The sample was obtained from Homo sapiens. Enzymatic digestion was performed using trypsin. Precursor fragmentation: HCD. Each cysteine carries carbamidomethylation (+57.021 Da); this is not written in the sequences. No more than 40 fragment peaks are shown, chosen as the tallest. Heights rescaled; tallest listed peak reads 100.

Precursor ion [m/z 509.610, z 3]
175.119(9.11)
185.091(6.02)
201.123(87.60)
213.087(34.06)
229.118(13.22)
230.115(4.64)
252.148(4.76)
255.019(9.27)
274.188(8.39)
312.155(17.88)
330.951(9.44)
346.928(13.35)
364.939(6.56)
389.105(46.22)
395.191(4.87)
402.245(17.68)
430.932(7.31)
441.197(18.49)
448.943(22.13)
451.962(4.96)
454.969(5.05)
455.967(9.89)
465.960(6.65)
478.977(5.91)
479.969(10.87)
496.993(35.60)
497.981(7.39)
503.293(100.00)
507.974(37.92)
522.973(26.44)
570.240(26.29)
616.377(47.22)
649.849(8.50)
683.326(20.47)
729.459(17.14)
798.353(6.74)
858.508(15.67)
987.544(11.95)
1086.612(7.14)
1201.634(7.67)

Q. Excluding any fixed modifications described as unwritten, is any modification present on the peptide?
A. Yes. Reportable: deamidation on Q6.

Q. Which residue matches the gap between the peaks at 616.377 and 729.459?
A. A difference of 113.082 is observed; it matches leucine or isoleucine (L/I), residue mass 113.084.

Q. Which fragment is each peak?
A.
- 175.119: y1
- 274.188: y2
- 402.245: y3
- 503.293: y4
- 252.148: y4++
- 616.377: y5
- 729.459: y6
- 858.508: y7
- 987.544: y8
- 1086.612: y9
- 1201.634: y10
- 649.849: y11++
- 229.118: b2
- 441.197: b4
- 798.353: b7
- 201.123: a2
- 185.091: internal PD-CO
- 213.087: internal PD
- 230.115: internal TQ
- 312.155: internal PDV
- 570.240: internal PDVQ[+0.9840]E
- 683.326: internal PDVQ[+0.9840]EL

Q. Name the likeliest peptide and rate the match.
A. DLPDVQ[+0.9840]ELITQVR 90%

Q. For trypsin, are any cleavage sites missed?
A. No missed sites.

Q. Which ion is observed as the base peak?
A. The identity of the m/z 503.293 peak is y4: the last 4 residues (TQVR), charge 1+.

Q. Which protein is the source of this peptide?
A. Signal recognition particle subunit SRP68 (SRP68, Q9UHB9), residues 509 to 521.

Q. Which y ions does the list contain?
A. y1, y2, y3, y4, y5, y6, y7, y8, y9, y10 and y11.